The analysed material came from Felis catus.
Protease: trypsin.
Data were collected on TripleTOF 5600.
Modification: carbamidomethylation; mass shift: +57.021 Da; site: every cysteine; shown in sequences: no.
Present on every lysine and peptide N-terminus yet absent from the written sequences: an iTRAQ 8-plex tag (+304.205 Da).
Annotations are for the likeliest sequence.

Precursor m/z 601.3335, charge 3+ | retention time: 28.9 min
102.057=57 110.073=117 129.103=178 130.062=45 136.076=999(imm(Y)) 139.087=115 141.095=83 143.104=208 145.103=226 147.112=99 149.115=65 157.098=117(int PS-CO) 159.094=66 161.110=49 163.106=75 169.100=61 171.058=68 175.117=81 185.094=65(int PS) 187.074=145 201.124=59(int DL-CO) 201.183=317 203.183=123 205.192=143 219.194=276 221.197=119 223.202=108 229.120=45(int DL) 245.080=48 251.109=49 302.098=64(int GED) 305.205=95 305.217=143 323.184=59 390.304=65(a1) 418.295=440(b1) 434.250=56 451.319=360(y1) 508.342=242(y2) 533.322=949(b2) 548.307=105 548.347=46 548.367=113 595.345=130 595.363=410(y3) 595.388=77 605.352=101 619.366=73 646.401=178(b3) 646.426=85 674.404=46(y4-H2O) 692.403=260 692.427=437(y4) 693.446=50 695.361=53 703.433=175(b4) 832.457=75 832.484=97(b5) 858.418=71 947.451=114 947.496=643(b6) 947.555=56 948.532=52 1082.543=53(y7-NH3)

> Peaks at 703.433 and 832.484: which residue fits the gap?
The peaks are 129.051 apart, matching glutamate (E) with residue mass 129.043.

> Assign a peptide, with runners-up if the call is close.
LDLGEDYPSGK [fairly confident, 90%]

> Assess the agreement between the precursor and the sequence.
The deviation from the calculated m/z of 601.3312 is +3.8 ppm.

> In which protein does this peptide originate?
RNA helicase (DHX15, A0ABI7YWI5), residues 7 to 17.

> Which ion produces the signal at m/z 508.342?
Identity of m/z 508.342: y2 - the last 2 residues (GK), charge 1+.